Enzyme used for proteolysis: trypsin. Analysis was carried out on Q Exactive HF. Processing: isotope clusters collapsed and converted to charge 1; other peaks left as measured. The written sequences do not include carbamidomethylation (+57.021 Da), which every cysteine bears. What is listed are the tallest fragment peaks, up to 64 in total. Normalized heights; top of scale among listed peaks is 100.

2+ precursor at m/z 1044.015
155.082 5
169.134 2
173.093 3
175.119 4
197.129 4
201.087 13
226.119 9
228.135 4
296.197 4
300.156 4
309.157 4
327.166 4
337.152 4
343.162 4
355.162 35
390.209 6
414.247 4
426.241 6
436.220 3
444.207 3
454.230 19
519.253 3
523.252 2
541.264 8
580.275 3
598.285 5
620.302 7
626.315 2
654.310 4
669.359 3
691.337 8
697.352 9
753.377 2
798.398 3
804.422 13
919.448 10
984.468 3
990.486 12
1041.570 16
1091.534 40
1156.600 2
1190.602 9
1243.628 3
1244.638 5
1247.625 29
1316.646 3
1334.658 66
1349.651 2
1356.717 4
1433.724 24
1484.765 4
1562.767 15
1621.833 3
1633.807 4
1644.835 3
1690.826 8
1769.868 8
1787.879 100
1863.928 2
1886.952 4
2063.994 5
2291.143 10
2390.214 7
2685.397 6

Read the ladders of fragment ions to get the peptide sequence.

The precursor's neutral mass is 2086.015 Da, given m/z 1044.015 and charge 2+.

y ladder from the C-terminus, baseline water + proton = 19.018:
y1 175.119: +156.101 = R
y 390.209: +215.090 = tentatively N + T, or Q + S, order unknown
y 519.253: +129.044 = E
y 620.302: +101.049 = T
y 691.337: +71.035 = A
y 804.422: +113.085 = L/I
y 919.448: +115.026 = D
y 990.486: +71.038 = A
y 1091.534: +101.048 = T
y 1190.602: +99.068 = V
y 1247.625: +57.023 = G
y 1334.658: +87.033 = S
y 1433.724: +99.066 = V
y 1562.767: +129.043 = E
y 1633.807: +71.040 = A
y 1690.826: +57.019 = G
y 1787.879: +97.053 = P
y 1886.952: +99.073 = V
From the last y ion up to MH+: 200.07 = tentatively A + E, order unknown

From the N-terminus, the b series, with one proton (1.007) as its origin:
b2 201.087: +200.080 = tentatively A + E, order unknown
b3 300.156: +99.069 = V
b5 454.230: +154.074 = tentatively G + P, order unknown
b7 654.310: +200.080 = tentatively A + E, order unknown
b8 753.377: +99.067 = V

These singly charged ions give only part of the sequence: <gap 200.080>VPGAEVSGVTADLATE<gap 215.090>R. Leu and Ile weigh the same, so both are written L.

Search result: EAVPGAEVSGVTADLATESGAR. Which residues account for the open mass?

The gap of 200.080 is EA, calculated 200.080.
The gap of 215.090 is SGA, calculated 215.091.
Peptide mass: 2086.018 Da (calculated).

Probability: 0.99
What each peak is: {"175.12": "y1+", "390.21": "y4+", "519.25": "y5+", "620.30": "y6+", "691.34": "y7+", "804.42": "y8+", "919.45": "y9+", "990.49": "y10+", "1091.53": "y11+", "1190.60": "y12+", "1247.63": "y13+", "1334.66": "y14+", "1433.72": "y15+", "1562.77": "y16+", "1633.81": "y17+", "1690.83": "y18+", "1787.88": "y19+", "1886.95": "y20+", "201.09": "b2+", "300.16": "b3+", "454.23": "b5+", "654.31": "b7+", "753.38": "b8+", "1316.65": "y14-H2O+", "1769.87": "y19-H2O+", "436.22": "b5-H2O+", "173.09": "a2+", "626.32": "a7+", "155.08": "int. PG", "169.13": "int. VP-CO", "197.13": "int. VP", "226.12": "int. PGA", "355.16": "int. PGAE", "541.26": "int. PGAEVS"}